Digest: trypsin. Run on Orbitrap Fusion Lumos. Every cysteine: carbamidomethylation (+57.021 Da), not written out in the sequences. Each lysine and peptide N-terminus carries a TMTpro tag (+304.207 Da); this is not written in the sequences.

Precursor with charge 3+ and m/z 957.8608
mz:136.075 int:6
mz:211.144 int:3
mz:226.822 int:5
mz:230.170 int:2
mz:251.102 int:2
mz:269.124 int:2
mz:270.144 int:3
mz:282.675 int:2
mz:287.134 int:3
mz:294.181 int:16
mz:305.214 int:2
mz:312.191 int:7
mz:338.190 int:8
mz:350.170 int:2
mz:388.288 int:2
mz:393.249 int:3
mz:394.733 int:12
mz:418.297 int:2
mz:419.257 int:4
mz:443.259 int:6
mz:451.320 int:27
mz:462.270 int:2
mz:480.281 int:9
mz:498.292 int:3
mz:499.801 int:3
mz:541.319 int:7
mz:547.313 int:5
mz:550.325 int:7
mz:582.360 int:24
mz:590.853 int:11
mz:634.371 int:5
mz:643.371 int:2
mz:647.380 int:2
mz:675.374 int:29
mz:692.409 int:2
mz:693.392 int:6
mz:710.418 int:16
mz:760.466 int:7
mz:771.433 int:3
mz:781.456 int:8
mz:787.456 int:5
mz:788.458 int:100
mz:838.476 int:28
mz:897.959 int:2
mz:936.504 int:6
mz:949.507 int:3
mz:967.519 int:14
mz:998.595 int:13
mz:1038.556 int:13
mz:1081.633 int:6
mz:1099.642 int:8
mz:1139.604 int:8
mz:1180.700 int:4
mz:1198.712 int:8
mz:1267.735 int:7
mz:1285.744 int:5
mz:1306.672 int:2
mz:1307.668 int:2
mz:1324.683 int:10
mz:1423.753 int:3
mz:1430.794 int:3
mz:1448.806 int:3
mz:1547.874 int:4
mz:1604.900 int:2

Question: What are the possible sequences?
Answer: NQQLPLTVSYVGQTAEGAQMK
Match confidence: highly likely

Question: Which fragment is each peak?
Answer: 451.32 [y1]; 582.36 [y2]; 710.42 [y3]; 781.46 [y4]; 838.48 [y5]; 967.52 [y6]; 1038.56 [y7]; 1139.60 [y8]; 1324.68 [y10]; 1423.75 [y11]; 419.26 [b1]; 547.31 [b2]; 675.37 [b3]; 788.46 [b4]; 998.60 [b6]; 1099.64 [b7]; 1198.71 [b8]; 1285.74 [b9]; 1448.81 [b10]; 1547.87 [b11]; 1604.90 [b12]; 692.41 [y3-H2O]; 693.39 [y3-NH3]; 949.51 [y6-H2O]; 1306.67 [y10-H2O]; 1307.67 [y10-NH3]; 771.43 [b4-NH3]; 1081.63 [b7-H2O]; 1180.70 [b8-H2O]; 1267.74 [b9-H2O]; 1430.79 [b10-H2O]; 647.38 [a3]; 760.47 [a4]; 211.14 [internal LP]; 251.10 [internal SY]; 269.12 [internal GQT-H2O]; 287.13 [internal GQT]; 294.18 [internal PLT-H2O]; 312.19 [internal PLT]; 350.17 [internal VSY]; 498.29 [internal PLTVS]; 136.08 [imm(Y)]; 305.21 [cleaved tag]

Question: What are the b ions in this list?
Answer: b1, b2, b3, b4, b6, b7, b8, b9, b10, b11 and b12.

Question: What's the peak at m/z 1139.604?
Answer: The ion y8 gives the peak at m/z 1139.604; it corresponds to the last 8 residues (TAEGAQMK), charge 1+.

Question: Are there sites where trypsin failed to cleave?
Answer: The peptide contains none.

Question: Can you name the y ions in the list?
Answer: y1, y2, y3, y4, y5, y6, y7, y8, y10 and y11.